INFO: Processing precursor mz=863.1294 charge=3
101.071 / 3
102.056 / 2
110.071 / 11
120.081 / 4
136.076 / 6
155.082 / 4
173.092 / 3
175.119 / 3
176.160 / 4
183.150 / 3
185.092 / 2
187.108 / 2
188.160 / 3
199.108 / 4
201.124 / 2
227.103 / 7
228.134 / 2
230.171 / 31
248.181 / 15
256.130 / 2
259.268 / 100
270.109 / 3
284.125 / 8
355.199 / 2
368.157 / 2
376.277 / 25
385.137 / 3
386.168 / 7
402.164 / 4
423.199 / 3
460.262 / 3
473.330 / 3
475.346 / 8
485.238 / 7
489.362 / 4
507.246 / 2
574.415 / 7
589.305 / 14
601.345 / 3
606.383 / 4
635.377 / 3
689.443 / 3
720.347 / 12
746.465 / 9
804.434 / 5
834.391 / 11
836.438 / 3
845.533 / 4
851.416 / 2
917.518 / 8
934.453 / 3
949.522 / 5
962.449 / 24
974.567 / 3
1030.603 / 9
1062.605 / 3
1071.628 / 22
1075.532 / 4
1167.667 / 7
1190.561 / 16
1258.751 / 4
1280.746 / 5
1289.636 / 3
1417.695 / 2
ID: [TMT6plex]-TEEMNQIDVQVPEVGDVVK[TMT6plex]
Confidence: 99%
PTMs: a TMT 6/10/11-plex tag on the N-terminus and a TMT 6/10/11-plex tag on K19
Formula: C106[13C]8H189N25[15N]2O38S
Monoisotopic mass: 2586.3617 Da
Share of listed intensity explained: 43%
Bond coverage: 17 of 18
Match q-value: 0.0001
Taxon: Bacillus subtilis
Observed mass: 2586.366 Da
Peak annotations: imm. Q at 101.071; imm. E at 102.056; tag ion at 230.171; y1 at 376.277; b2 at 460.262; y2 at 475.346; y3 at 574.415; b3 at 589.305; y4 at 689.443; b4 at 720.347; y5 at 746.465; b5 at 834.391; y6 at 845.533; a6 at 934.453; b6 at 962.449; y7 at 974.567; y8 at 1071.628; b7 at 1075.532; b8 at 1190.561; y10-H2O at 1280.746; b9 at 1289.636; b10 at 1417.695

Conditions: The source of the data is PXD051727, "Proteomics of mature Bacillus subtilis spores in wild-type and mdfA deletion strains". Sample source (organism): Bacillus subtilis PY79. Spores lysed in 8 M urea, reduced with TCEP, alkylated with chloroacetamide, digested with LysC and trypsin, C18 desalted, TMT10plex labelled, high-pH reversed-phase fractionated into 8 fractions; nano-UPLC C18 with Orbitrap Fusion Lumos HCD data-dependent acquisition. Experimental condition: strain: PY79; material: mature spores; extract: high pH reversed-phase peptide fraction; fraction: 3. The digest was prepared with trypsin.